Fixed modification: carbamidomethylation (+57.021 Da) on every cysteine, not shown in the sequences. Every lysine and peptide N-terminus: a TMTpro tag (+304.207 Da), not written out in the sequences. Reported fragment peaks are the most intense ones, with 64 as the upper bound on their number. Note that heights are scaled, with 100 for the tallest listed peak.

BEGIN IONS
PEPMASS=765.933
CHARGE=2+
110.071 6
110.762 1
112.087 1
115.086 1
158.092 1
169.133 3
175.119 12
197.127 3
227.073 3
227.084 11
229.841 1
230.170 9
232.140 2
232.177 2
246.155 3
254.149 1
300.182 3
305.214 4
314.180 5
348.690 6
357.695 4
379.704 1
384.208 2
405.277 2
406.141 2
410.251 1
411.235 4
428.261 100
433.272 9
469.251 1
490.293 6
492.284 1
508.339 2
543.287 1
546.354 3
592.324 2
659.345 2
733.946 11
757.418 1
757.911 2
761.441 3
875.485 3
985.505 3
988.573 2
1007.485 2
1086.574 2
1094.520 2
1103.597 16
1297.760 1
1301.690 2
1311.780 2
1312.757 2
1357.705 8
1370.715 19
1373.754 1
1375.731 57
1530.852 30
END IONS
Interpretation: QITNNIDPVGR (0.99)
PTMs: only the fixed ones
Calculated monoisotopic mass: 1529.8486 Da
Share of listed intensity explained: 54%
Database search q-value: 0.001
Neutral mass: 1529.851 Da
Order not shown by the fragments: T3-N4, P8-V9
Matched peaks:
y_1: 175.119
y_2: 232.140
y_4: 428.261
y_5: 543.287
y_9: 985.505
b_1: 433.272
b_2: 546.354
b_4: 761.441
b_5: 875.485
b_6: 988.573
b_7: 1103.597
y_1-NH3: 158.092
y_3-NH3: 314.180
y_4-H2O: 410.251
y_4-NH3: 411.235
b_7-NH3: 1086.574
a_1: 405.277
p-NH3++: 757.418
p: 1530.852
internal PV-CO: 169.133
internal PV: 197.127
internal PVG: 254.149
Imm-R-NH3: 112.087
tag ion: 305.214

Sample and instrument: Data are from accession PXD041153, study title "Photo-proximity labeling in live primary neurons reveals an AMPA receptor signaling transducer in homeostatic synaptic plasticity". Sample source (organism): Rattus norvegicus. Photo-proximity labeling with antibody-conjugated flavin photocatalysts was used in live primary rat neurons to biotinylate and recover proteins near the GluA1 subunit of AMPA receptors. Enriched proteins were quantified by TMT multiplexed proteomics to find interactors, leading to a calcium sensor involved in homeostatic plasticity. Sample conditions: material: primary neurons. For digestion, trypsin was used. The mass spectrometer was Orbitrap Exploris 480. The peak lists were processed by MaxQuant, which moves fragments of known charge to their 1+ m/z.